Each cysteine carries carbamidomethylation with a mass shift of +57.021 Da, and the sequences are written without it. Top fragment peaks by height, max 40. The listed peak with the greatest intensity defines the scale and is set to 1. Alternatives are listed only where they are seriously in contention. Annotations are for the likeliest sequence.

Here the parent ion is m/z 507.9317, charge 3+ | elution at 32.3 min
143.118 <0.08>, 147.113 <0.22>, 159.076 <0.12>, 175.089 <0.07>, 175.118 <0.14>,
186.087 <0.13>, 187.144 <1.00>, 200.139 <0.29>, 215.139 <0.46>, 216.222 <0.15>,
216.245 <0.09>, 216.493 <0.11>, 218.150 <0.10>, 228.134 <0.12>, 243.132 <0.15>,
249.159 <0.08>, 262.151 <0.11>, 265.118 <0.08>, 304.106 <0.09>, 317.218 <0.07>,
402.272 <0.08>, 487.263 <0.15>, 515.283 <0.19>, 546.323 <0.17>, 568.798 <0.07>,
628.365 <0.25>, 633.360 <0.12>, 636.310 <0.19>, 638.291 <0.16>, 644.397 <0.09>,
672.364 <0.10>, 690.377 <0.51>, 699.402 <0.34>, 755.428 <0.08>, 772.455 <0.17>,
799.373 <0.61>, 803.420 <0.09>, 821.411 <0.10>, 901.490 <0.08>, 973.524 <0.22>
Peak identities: 147.113 y1 +K, 973.524 y8, 487.263 y8(2+), 568.798 y9(2+) +Y, 159.076 b2 +SA
Peptide call: SANIYPNFRPNTK
Probability correct: 90%
Modified residues: none | Calculated monoisotopic mass: 1520.7736 Da | Share of listed intensity explained: 11% | Bonds covered: 4 of 12
Apparently also in the isolation window: KSEIGIAMGSGTAVAK (3+, m/z 507.28): 218.150 y2, 317.218 y3, 515.283 b5, 546.323 y6, 628.365 b6, 633.360 y7, 690.377 y8, 699.402 b7

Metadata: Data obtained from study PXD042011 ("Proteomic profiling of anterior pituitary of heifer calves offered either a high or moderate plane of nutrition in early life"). Organism: Bos taurus. Conditions of this sample: material: anterior pituitary; time: 21 weeks of age. The proteins underwent trypsin digestion. The spectra come from Q Exactive HF, and fragmentation was by HCD.